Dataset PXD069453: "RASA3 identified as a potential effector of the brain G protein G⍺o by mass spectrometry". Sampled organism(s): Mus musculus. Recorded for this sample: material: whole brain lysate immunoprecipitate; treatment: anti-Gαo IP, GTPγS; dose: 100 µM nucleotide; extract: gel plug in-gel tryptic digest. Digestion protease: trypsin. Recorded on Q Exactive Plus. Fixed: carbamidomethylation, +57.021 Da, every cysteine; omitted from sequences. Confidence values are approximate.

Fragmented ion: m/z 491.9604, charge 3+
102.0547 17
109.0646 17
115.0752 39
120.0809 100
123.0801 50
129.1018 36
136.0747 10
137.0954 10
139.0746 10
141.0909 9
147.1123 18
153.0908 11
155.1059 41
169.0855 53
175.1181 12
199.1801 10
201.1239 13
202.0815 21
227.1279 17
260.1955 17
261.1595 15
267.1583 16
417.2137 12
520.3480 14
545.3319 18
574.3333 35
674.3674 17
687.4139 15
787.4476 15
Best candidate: KGIQFLIEN(deam)GLLK
Certainty: 0.95
Alternatives: none
Modifications: deamidation on N9
Chemical formula: C69H116N16O19
Theoretical neutral mass: 1472.8603 Da
Precursor mass error: -0.6 ppm
Explained intensity: 43%
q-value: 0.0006
Residues whose order the peaks leave open: K1-F5, N9-L11
Ions assigned: 147.1123 (y1), 260.1955 (y2), 545.3319 (y5), 674.3674 (y6), 787.4476 (y7), 574.3333 (b5), 687.4139 (b6), 129.1018 (y1-H2O), 102.0547 (immonium E), 120.0809 (immonium F)